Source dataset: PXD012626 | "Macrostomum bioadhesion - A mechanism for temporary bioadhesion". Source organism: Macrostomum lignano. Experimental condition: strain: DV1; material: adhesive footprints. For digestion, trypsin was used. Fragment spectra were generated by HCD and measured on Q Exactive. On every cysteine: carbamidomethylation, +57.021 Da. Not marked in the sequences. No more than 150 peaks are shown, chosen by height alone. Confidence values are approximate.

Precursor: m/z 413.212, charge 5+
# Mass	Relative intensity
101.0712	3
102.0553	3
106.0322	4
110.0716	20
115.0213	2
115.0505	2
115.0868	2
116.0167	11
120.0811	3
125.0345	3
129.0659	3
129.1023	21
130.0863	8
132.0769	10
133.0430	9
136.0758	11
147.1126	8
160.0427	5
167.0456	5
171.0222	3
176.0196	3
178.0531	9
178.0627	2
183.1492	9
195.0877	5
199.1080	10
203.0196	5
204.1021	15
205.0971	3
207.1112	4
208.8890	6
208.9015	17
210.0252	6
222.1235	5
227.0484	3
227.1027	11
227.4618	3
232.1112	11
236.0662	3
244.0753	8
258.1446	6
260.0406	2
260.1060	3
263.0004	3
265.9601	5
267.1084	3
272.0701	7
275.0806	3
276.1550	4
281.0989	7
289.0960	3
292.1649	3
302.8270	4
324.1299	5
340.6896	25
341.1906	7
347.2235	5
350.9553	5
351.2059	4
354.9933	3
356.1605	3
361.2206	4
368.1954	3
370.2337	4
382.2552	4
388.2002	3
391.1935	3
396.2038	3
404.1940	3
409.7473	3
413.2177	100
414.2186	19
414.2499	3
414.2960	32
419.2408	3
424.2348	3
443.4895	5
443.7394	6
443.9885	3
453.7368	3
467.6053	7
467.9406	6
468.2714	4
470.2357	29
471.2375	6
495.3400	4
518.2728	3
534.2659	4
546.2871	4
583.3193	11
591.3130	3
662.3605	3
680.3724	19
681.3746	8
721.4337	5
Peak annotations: 147.1126 (y(1)); 276.1550 (y(2)); 207.1112 (y(3)(2+)); 470.2357 (y(4)); 583.3193 (y(5)); 292.1649 (y(5)(2+)); 680.3724 (y(6)); 340.6896 (y(6)(2+)); 227.4618 (y(6)(3+)); 453.7368 (y(8)(2+)); 302.8270 (y(8)(3+)); 467.6053 (y(12)(3+)); 275.0806 (b(2)); 129.1023 (y(1)-H2O); 130.0863 (y(1)-NH3); 258.1446 (y(2)-H2O); 662.3605 (y(6)-H2O); 396.2038 (y(7)-H2O(2+)); 324.1299 (internal-GHE); 382.2552 (internal-PRK); 495.3400 (internal-PRKL); 534.2659 (internal-PIGHE); 721.4337 (internal-PRKLPE); 101.0712 (imm Q); 102.0553 (imm E); 110.0716 (imm H); 133.0430 (imm C(cam)); 341.1906 (y(6)(2+) 13C); 467.9406 (y(12)(3+) 13C); 468.2714 (y(12)(3+) 13C2); 471.2375 (y(4) 13C); 681.3746 (y(6) 13C)
Hits: {"NCQCVPRKLPEPIGHEK": "99%"}
Mods: only the fixed ones
Calculated monoisotopic mass: 2061.0248 Da
Matched intensity: 36%
Residues the ladder does not order: N1-C2, Q3-V5, P6-L9, P10-E11